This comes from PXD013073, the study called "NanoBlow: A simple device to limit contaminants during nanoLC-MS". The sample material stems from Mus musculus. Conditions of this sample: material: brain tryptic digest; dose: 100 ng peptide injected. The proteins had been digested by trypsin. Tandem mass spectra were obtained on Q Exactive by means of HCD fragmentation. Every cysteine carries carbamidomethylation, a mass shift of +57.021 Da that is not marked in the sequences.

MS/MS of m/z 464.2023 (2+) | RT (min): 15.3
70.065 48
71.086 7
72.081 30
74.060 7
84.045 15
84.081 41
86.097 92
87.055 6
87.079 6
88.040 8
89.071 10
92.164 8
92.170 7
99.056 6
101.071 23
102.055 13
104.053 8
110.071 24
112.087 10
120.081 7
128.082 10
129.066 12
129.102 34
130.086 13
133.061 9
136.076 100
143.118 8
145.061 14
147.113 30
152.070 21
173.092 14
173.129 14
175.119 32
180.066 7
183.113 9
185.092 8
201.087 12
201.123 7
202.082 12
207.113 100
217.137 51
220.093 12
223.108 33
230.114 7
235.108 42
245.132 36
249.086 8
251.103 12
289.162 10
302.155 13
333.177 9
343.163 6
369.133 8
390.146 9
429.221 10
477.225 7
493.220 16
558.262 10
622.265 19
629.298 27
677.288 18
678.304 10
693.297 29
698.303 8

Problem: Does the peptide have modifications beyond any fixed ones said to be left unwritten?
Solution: Yes, it has oxidation on M6.

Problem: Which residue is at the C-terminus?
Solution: It is arginine (R).

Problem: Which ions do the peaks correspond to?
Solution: {"175.12": "y1", "289.16": "y2", "493.22": "y4", "622.27": "y5", "693.30": "y6", "235.11": "b2", "429.22": "y4-CH4SO", "558.26": "y5-CH4SO", "629.30": "y6-CH4SO", "207.11": "a2", "84.05": "immonium E-H2O", "87.06": "immonium N", "102.06": "immonium E", "104.05": "immonium M", "112.09": "immonium R-NH3", "136.08": "immonium Y"}

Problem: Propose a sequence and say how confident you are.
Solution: AYAEGM(ox)NR
Est. probability: 99%